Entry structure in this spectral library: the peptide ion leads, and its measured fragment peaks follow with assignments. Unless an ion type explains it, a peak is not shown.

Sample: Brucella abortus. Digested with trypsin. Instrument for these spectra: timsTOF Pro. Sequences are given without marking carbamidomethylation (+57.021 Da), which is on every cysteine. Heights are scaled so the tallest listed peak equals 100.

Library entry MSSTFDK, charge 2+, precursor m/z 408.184
262.141=29 y(2)
364.153=8 int(TFD)
510.266=18 y(4)
597.294=28 y(5)
666.316=11 y(6)-18
684.320=100 y(6)
Confidence: 0.95